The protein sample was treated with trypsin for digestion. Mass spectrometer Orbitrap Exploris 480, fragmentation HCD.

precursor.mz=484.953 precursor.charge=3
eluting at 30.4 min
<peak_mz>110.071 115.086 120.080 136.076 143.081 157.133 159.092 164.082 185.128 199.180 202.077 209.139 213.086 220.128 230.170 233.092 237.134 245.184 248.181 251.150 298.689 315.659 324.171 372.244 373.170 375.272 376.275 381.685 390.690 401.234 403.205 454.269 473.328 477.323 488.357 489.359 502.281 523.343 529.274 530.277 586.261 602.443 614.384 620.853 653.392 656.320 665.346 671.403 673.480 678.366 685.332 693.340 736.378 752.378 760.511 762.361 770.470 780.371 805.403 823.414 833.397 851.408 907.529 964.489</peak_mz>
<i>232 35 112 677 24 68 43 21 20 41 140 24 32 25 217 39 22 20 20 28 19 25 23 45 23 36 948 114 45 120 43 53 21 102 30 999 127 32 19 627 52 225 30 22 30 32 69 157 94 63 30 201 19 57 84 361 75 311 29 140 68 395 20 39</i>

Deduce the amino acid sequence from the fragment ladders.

With m/z 484.953 and charge 3+, the precursor has a neutral mass of 1451.837 Da.

y series (read from the C-terminus; start 19.018, water plus a proton):
y1 376.275: +357.257 = K(+229.16)
y2 489.359: +113.084 = L/I
y3 602.443: +113.084 = L/I
y4 673.480: +71.037 = A
y5 760.511: +87.031 = S
From the last y ion to the intact peptide (MH+): 692.33 = an unread stretch

b ladder (N-terminus first), start = proton (1.007):
b2 401.234: +400.227 = possibly G + N, after taking off the terminal +229.16 (order not shown)
b3 530.277: +129.043 = E
b4 693.340: +163.063 = Y
b5 780.371: +87.031 = S
b6 851.408: +71.037 = A
b7 964.489: +113.081 = L/I
Delta (MH+ - H2O - last b): 470.34 = possibly K(+229.16) + L/I (order not shown)

The steps fix [gap 400.227]EYSALLK(+229.16), where a mass stands for residues that they leave open. Each L may be isoleucine.

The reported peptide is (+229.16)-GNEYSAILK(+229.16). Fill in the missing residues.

(+229.16)-GN accounts for the 400.227 gap (calc. 400.227).
Peptide mass: 1451.839 Da (calculated).

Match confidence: 99%
Peak identities: 136.076 immonium Y, 157.133 internal-AI-28, 185.128 internal-AI, 230.170 intact tag, 245.184 y(2)^2+, 372.244 y(5)-17^2+, 376.275 y(1), 401.234 b(2), 489.359 y(2), 502.281 a(3), 530.277 b(3), 602.443 y(3), 665.346 a(4), 673.480 y(4), 693.340 b(4), 752.378 a(5), 760.511 y(5), 762.361 b(5)-18, 780.371 b(5), 823.414 a(6), 833.397 b(6)-18, 851.408 b(6), 964.489 b(7)